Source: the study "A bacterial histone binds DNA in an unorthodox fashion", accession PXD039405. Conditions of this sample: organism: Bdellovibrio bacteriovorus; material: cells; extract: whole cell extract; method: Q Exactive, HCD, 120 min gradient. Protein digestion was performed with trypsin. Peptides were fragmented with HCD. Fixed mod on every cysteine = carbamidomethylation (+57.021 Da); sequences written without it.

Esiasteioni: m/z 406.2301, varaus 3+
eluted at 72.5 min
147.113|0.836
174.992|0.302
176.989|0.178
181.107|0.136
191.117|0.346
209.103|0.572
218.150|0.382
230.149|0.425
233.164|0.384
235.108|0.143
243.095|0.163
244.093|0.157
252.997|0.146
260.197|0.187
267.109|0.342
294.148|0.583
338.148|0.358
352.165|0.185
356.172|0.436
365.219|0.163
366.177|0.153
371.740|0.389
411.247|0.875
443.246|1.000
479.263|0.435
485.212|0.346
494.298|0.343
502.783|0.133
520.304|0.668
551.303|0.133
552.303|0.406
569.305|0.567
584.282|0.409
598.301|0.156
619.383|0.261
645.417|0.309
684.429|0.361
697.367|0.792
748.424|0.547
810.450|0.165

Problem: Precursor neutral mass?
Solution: 1215.668 Da [(m/z − 1.00728) × 3].

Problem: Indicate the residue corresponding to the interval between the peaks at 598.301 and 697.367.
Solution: The spacing comes out at 99.066. That corresponds to valine (V), residue mass 99.068.

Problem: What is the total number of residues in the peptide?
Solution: The peptide has 10 residues.

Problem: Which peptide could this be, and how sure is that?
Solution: IFAHEVLLM[+15.9949]K
Certainty: 0.99
Other contenders: -

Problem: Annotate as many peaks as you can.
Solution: 147.113: y1; 294.148: y2; 619.383: y5; 748.424: y6; 443.246: y7(2+); 552.303: y9(2+); 598.301: b5; 697.367: b6; 810.450: b7; 230.149: y2-64; 684.429: y6-64; 411.247: y7-64(2+); 233.164: a2; 338.148: internal-AHE; 356.172: internal-FAH; 366.177: internal-HEV; 479.263: internal-HEVL; 485.212: internal-FAHE

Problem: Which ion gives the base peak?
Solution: The peak at m/z 443.246 comes from y7(2+), that is, the last 7 residues (HEVLLMK), charge 2+.

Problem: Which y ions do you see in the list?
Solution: y1, y2, y5, y6, y7 and y9.